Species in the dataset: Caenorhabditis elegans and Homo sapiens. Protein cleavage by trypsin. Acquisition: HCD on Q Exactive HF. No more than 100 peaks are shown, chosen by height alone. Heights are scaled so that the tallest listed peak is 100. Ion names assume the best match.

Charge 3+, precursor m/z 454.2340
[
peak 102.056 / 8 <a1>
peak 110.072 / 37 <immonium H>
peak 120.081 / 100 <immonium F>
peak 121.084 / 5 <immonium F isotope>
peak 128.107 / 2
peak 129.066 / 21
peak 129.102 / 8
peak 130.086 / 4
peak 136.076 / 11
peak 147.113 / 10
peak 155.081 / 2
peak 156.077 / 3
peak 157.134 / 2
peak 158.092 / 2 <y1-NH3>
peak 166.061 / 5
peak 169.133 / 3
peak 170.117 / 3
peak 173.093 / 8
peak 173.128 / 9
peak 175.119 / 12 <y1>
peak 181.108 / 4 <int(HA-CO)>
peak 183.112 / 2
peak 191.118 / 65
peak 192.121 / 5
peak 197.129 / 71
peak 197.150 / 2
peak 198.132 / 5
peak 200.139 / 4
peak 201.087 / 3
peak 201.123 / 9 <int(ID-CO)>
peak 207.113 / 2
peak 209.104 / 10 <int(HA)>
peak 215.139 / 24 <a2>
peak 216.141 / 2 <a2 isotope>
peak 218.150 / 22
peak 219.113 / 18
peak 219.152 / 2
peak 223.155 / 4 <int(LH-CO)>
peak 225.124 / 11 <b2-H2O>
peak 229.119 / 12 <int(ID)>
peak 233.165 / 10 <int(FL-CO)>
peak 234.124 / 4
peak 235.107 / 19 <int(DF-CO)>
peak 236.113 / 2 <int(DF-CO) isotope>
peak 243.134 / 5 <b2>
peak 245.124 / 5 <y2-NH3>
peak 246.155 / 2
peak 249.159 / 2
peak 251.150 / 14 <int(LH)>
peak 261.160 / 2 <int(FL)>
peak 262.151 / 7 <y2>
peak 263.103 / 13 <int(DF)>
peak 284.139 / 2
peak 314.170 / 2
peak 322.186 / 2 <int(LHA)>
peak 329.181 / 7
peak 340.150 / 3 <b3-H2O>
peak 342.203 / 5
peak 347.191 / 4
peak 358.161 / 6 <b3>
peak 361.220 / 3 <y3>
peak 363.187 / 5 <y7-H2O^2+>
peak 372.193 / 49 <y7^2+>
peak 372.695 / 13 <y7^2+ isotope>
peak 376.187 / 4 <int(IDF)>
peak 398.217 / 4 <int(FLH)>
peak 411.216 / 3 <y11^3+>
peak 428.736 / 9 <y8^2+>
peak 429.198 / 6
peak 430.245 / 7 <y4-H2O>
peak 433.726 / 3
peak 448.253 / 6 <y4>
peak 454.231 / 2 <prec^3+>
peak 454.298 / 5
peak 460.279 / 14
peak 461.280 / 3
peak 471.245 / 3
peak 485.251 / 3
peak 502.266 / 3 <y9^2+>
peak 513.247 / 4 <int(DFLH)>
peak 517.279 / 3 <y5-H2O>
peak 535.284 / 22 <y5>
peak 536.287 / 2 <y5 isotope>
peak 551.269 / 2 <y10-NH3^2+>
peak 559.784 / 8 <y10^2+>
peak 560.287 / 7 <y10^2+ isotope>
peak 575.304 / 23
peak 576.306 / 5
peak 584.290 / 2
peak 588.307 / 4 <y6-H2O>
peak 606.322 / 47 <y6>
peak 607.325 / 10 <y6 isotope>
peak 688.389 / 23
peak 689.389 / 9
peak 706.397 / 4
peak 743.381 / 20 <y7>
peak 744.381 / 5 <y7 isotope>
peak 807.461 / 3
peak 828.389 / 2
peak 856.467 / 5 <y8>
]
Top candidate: EIDFLHASSVSR (0.99)
Modifications: none | Formula: C59H93N17O20 | Monoisotopic mass: 1359.6783 Da | Explained intensity: 57% | Bonds covered: 11 of 11 | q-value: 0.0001 | Protein: Serpin domain-containing protein (srp-7, A9Z1L1) | Position in protein: 198-209 | Measured neutral mass: 1359.680 Da | Stretches of unproven order: none